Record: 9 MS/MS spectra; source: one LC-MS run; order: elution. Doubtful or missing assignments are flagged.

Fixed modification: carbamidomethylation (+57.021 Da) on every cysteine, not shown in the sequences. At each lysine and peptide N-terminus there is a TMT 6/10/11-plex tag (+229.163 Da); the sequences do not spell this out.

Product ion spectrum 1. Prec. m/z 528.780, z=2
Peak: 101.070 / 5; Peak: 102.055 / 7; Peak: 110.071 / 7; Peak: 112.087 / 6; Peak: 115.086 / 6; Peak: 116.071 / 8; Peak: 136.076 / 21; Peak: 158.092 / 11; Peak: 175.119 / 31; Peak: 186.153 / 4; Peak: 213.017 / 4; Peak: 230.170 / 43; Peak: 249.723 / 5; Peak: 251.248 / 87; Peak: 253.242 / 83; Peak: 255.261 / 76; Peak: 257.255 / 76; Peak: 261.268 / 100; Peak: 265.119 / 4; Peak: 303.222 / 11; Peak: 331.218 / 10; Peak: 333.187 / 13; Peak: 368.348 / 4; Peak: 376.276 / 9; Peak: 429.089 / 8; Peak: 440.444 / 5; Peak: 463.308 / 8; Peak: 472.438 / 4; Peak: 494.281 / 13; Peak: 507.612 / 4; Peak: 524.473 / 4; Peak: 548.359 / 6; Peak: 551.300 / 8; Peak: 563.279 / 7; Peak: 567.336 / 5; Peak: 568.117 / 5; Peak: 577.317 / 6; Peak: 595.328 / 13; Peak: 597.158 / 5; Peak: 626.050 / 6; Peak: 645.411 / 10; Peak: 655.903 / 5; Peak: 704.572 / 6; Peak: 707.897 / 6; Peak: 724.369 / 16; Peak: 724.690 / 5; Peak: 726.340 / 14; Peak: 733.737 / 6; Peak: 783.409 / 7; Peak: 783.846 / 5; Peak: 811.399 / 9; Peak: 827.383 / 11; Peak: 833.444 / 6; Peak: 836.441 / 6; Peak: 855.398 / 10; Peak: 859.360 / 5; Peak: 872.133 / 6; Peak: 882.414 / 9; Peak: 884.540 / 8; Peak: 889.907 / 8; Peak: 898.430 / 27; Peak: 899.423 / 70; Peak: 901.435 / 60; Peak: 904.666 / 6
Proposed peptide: TYTESAR - 0.80
Neutral mass: 1055.545 Da
Peak assignments: 175.119 y1, 333.187 y3, 563.279 y5, 726.340 y6, 331.218 b1, 494.281 b2, 595.328 b3, 724.369 b4, 811.399 b5, 158.092 y1-NH3, 577.317 b3-H2O, 303.222 a1, 567.336 a3, 783.409 a5, 102.055 Imm-E, 112.087 Imm-R-NH3, 136.076 Imm-Y, 230.170 tag ion

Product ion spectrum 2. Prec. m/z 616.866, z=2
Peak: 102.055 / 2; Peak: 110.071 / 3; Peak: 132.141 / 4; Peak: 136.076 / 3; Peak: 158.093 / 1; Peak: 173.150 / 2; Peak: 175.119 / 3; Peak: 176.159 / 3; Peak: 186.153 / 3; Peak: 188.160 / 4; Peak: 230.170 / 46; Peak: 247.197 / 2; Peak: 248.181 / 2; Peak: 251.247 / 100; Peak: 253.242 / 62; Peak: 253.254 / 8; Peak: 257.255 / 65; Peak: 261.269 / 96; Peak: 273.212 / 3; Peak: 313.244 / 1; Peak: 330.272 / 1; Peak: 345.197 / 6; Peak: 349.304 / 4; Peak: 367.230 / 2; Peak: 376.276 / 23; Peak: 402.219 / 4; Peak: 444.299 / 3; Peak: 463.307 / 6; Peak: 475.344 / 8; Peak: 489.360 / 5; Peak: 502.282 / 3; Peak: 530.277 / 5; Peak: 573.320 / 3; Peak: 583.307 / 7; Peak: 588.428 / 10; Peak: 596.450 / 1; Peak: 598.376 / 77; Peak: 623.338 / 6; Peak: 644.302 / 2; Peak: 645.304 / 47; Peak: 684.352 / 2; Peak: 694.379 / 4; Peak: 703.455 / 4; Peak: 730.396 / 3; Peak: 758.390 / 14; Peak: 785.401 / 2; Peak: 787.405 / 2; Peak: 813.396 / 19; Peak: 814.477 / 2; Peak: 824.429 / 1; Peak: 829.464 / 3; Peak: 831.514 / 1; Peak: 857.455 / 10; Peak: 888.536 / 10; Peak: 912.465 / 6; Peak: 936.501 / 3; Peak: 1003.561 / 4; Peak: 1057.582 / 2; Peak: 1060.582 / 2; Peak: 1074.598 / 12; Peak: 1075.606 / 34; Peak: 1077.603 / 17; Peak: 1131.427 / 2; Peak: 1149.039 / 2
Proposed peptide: DGQDIVK - 0.90
PTMs: only the fixed ones
Theoretical neutral mass: 1231.7178 Da
Share of listed intensity explained: 25%
Backbone bonds with an ion: 6 of 6
Protein match: Receptor-interacting serine/threonine-protein kinase 5 (MGAL_10B022199, A0A8B6D3Z5)
Neutral mass: 1231.717 Da
Peak assignments: 376.276 y1, 475.344 y2, 588.428 y3, 703.455 y4, 831.514 y5, 888.536 y6, 345.197 b1, 402.219 b2, 530.277 b3, 645.304 b4, 758.390 b5, 857.455 b6, 502.282 a3, 730.396 a5, 829.464 a6, 230.170 tag ion

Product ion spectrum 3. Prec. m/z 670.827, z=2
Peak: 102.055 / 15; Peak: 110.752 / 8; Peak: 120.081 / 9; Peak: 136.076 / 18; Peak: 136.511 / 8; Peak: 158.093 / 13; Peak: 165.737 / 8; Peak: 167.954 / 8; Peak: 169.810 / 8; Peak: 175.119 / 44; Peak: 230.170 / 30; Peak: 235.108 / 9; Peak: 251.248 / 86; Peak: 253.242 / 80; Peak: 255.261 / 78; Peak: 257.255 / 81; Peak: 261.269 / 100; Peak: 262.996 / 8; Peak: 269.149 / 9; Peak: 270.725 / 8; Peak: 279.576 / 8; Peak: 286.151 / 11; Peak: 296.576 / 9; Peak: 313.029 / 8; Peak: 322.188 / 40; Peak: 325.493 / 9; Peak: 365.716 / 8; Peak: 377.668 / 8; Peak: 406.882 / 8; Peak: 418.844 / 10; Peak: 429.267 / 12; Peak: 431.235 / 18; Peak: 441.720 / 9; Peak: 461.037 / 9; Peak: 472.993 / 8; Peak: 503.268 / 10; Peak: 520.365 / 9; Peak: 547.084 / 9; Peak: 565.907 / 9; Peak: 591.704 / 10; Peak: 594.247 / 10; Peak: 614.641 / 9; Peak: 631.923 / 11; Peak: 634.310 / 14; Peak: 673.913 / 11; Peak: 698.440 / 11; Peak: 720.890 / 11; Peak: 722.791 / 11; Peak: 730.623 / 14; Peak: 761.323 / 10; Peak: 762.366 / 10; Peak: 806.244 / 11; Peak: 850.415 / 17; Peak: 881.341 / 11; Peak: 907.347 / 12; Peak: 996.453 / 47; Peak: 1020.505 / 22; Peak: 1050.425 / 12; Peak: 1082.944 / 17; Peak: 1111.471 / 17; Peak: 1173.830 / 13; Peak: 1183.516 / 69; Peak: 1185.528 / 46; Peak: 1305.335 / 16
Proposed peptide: DSAMFEQGAR - 0.75
Neutral mass: 1339.639 Da
Peak assignments: 175.119 y1, 431.235 y4, 996.453 y9, 503.268 b3, 634.310 b4, 158.093 y1-NH3, 286.151 y3-NH3, 102.055 Imm-E, 120.081 Imm-F, 230.170 tag ion

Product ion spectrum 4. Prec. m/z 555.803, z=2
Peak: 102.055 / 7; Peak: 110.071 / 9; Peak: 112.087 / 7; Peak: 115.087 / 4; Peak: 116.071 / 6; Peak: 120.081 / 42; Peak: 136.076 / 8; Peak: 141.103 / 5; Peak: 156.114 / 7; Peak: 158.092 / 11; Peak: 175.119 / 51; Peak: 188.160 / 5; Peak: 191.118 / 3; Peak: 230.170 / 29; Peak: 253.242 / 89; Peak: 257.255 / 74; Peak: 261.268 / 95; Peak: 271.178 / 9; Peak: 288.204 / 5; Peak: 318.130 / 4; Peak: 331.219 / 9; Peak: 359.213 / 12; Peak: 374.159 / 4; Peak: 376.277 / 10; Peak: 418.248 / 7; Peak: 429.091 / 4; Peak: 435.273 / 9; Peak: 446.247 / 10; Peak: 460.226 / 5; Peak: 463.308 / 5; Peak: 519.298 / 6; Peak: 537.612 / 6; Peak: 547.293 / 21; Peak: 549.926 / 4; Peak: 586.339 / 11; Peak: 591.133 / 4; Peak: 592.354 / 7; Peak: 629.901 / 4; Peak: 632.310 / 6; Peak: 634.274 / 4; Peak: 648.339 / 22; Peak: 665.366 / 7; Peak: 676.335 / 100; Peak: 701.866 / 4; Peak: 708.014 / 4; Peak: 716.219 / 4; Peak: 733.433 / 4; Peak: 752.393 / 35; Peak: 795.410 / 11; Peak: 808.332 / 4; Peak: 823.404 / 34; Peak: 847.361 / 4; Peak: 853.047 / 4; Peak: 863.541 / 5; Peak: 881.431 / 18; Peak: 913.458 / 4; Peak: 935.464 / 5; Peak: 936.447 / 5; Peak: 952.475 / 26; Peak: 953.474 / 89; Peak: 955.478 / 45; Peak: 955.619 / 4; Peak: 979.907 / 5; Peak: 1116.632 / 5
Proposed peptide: ESTEFLR - 0.85
PTMs: only the fixed ones
Theoretical neutral mass: 1109.5920 Da
Share of listed intensity explained: 42%
Backbone bonds with an ion: 6 of 6
Neutral mass: 1109.591 Da
Peak assignments: 175.119 y1, 288.204 y2, 435.273 y3, 665.366 y5, 752.393 y6, 359.213 b1, 446.247 b2, 547.293 b3, 676.335 b4, 823.404 b5, 158.092 y1-NH3, 271.178 y2-NH3, 648.339 y5-NH3, 331.219 a1, 418.248 a2, 519.298 a3, 795.410 a5, 318.130 internal STE, 102.055 Imm-E, 112.087 Imm-R-NH3, 120.081 Imm-F, 230.170 tag ion

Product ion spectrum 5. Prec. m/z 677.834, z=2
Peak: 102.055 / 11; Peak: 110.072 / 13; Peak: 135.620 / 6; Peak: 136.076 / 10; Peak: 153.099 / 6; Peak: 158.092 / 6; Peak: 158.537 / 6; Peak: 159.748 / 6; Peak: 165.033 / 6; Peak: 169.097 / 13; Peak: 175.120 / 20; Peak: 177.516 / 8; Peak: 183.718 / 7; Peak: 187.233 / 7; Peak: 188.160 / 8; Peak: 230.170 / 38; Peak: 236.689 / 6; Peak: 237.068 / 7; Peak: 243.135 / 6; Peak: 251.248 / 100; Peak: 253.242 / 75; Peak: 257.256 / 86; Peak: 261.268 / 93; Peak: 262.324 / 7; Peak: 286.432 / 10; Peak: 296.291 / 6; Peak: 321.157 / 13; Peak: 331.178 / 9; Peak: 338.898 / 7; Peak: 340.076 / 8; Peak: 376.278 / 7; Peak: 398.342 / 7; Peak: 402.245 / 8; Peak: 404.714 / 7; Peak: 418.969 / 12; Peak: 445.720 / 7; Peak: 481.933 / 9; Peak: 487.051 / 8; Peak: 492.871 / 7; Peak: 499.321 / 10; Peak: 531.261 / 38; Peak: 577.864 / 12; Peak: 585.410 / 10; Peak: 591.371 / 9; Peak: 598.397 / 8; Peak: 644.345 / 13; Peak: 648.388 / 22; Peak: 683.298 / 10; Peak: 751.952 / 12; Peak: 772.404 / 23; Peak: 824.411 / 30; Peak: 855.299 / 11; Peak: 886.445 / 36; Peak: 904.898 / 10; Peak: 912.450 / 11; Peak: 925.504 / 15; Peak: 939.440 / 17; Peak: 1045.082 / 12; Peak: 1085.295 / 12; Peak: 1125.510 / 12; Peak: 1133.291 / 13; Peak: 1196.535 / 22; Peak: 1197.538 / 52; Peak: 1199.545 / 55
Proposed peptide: GEDLQNMYR - 0.95
PTMs: only the fixed ones
Theoretical neutral mass: 1353.6550 Da
Share of listed intensity explained: 22%
Backbone bonds with an ion: 6 of 8
Protein match: Leucine-rich repeat-containing protein 16 (MGAL_10B003826, A0A8B6BI20)
Neutral mass: 1353.653 Da
Peak assignments: 175.120 y1, 824.411 y6, 939.440 y7, 531.261 b3, 644.345 b4, 772.404 b5, 886.445 b6, 158.092 y1-NH3, 321.157 y2-NH3, 102.055 Imm-E, 136.076 Imm-Y, 230.170 tag ion

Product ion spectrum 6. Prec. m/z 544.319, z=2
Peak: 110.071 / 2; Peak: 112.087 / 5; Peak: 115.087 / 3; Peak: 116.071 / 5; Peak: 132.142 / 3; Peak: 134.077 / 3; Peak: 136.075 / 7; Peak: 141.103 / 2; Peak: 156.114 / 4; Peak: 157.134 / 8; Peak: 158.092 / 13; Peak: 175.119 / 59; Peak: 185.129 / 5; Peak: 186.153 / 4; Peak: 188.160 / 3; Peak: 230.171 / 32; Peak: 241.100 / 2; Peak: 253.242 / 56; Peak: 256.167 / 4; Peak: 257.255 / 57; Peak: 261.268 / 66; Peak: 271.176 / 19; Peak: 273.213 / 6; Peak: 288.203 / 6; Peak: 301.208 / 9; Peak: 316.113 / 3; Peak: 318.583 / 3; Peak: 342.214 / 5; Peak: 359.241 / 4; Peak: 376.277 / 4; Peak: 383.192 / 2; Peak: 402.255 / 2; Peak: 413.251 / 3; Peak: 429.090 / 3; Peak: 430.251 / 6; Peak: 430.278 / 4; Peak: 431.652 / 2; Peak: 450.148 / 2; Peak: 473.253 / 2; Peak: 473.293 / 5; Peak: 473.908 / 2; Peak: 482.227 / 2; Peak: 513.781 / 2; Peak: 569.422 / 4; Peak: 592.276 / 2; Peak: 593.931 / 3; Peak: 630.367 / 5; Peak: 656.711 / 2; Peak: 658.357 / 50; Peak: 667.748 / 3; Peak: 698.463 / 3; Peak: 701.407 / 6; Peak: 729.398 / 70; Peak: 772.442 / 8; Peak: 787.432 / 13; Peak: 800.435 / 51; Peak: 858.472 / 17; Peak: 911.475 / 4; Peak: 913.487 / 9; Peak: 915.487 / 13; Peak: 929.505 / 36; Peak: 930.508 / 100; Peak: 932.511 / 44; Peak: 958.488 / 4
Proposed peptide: AEDIAALR - 0.90
PTMs: only the fixed ones
Theoretical neutral mass: 1086.6236 Da
Share of listed intensity explained: 43%
Backbone bonds with an ion: 6 of 7
Protein match: Myosin XVIII (MGAL_10B019248, A0A8B6FHP7)
Neutral mass: 1086.623 Da
Peak assignments: 175.119 y1, 288.203 y2, 359.241 y3, 430.278 y4, 787.432 y7, 301.208 b1, 430.251 b2, 658.357 b4, 729.398 b5, 800.435 b6, 158.092 y1-NH3, 271.176 y2-NH3, 342.214 y3-NH3, 413.251 y4-NH3, 273.213 a1, 402.255 a2, 630.367 a4, 701.407 a5, 772.442 a6, 256.167 internal IAA, 112.087 Imm-R-NH3, 230.171 tag ion

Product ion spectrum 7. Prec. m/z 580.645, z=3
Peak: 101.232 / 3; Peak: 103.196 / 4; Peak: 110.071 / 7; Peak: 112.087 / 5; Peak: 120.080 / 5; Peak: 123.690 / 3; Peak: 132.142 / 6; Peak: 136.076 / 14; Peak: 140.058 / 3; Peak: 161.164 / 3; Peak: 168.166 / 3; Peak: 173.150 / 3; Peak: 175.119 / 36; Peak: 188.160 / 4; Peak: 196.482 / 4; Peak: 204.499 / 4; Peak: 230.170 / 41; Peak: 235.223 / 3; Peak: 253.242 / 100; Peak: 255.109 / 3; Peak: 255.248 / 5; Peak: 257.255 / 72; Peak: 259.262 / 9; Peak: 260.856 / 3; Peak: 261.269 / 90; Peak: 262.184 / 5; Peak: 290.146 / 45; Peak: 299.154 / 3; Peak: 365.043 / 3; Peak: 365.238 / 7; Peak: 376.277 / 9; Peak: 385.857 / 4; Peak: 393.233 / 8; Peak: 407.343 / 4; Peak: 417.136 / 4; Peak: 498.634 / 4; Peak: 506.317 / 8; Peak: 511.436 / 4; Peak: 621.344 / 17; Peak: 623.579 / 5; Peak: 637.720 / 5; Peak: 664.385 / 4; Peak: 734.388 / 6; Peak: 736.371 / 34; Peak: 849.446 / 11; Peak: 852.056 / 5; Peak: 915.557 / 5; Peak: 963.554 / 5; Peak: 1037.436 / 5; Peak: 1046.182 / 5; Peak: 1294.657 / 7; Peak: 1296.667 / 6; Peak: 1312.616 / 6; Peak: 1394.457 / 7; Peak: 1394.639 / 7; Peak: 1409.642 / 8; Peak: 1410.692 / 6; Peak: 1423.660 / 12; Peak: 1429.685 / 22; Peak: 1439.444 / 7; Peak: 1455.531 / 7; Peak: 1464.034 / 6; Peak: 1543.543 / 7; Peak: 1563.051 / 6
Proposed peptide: YIDDLEKDDR - 0.90
PTMs: only the fixed ones
Theoretical neutral mass: 1738.9143 Da
Share of listed intensity explained: 30%
Backbone bonds with an ion: 7 of 9
Neutral mass: 1738.913 Da
Peak assignments: 175.119 y1, 290.146 y2, 393.233 b1, 506.317 b2, 621.344 b3, 736.371 b4, 849.446 b5, 365.238 a1, 112.087 Imm-R-NH3, 136.076 Imm-Y, 230.170 tag ion

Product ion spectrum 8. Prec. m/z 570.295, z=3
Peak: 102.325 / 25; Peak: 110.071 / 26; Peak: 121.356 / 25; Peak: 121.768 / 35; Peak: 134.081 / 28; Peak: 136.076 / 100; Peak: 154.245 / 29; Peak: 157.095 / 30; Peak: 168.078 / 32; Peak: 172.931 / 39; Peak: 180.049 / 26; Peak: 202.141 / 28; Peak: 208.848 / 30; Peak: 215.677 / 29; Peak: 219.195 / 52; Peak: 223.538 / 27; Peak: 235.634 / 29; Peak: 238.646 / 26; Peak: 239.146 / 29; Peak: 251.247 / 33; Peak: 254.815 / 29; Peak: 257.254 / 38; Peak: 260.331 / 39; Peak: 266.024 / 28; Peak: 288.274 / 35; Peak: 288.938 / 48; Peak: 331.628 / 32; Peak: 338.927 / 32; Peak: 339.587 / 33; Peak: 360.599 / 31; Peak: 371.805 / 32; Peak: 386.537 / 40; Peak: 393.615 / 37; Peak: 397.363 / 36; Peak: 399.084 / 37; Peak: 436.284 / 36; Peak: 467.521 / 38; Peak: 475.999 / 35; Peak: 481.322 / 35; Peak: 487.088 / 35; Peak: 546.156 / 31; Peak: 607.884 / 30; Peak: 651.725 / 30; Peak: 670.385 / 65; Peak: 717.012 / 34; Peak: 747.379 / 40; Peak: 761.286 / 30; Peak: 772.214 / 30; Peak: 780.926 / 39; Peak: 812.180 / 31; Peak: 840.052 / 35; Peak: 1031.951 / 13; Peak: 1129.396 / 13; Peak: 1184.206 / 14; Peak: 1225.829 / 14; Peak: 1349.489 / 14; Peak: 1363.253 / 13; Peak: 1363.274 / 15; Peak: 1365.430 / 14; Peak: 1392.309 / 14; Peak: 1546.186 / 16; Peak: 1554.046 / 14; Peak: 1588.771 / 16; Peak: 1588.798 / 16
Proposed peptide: unknown
Neutral mass: 1707.863 Da

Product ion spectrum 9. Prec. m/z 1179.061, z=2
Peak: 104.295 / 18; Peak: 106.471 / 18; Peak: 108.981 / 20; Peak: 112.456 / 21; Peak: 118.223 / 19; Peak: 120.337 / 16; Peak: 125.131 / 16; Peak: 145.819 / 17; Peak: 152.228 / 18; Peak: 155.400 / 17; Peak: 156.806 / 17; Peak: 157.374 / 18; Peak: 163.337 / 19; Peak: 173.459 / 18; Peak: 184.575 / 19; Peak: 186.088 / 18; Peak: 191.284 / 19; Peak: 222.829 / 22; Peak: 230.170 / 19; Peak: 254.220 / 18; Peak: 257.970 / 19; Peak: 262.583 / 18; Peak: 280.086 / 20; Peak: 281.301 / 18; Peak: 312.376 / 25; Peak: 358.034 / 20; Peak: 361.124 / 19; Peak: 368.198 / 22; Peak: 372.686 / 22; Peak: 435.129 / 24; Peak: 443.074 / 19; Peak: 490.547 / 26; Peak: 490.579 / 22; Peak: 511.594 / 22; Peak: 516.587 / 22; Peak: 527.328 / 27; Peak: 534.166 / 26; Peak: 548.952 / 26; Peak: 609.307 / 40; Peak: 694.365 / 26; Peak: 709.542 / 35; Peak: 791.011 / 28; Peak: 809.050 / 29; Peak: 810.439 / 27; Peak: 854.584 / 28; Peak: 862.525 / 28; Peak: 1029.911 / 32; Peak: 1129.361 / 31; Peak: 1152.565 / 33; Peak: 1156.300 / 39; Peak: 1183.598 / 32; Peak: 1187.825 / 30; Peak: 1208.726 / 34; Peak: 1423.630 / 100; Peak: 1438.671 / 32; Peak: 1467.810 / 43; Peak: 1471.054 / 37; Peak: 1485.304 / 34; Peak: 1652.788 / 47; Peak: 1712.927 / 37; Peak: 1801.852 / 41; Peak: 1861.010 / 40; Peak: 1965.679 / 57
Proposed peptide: TYDPLDPSNPEFLDDYAR - 0.60
Neutral mass: 2356.107 Da
Peak assignments: 1423.630 y12, 609.307 b3, 230.170 tag ion

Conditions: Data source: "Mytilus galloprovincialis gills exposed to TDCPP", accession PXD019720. Sample source (organism): Mytilus galloprovincialis. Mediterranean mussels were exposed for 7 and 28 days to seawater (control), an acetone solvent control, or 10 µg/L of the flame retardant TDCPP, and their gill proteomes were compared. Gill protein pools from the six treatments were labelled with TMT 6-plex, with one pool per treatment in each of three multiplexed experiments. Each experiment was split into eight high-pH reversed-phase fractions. Experimental condition: run type: fraction series; material: gills; mixed conditions: control, solvent control (acetone) and TDCPP 10 µg/L at 7 and 28 days; extract: high pH reversed-phase peptide fraction; fraction: fraction 2. Digestion of the proteins employed trypsin. The spectra were recorded on LTQ Orbitrap Elite.